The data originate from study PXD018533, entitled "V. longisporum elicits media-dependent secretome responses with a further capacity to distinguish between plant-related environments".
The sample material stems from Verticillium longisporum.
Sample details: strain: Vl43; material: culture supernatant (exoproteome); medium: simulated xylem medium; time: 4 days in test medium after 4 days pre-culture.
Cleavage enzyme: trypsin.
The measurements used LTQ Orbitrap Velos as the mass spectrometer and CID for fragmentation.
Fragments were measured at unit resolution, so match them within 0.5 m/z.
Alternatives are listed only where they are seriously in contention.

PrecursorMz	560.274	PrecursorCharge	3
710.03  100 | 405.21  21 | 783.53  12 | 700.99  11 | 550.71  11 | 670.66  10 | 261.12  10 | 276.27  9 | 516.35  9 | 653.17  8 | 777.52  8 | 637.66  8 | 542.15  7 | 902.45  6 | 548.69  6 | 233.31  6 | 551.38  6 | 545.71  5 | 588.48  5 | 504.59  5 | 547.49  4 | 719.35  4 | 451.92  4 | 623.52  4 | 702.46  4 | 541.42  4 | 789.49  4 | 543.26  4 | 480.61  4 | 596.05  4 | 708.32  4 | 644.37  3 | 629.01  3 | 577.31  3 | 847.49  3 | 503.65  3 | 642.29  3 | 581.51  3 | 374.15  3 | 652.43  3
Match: LFLDHFESEGVETR
P(correct): 99%
Next best: none
Modifications: none | Theoretical neutral mass: 1677.7999 Da | Share of listed intensity explained: 66% | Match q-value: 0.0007
Marked peaks:
y2: 276.27
y3: 405.21
y7: 777.52
y10++: 596.05
y11++: 653.17
y12++: 710.03
y13++: 783.53
b2: 261.12
b3: 374.15
b7: 902.45
b7++: 451.92
b10++: 588.48
b12++: 702.46
y12-H2O++: 700.99
b9-H2O++: 550.71
a2: 233.31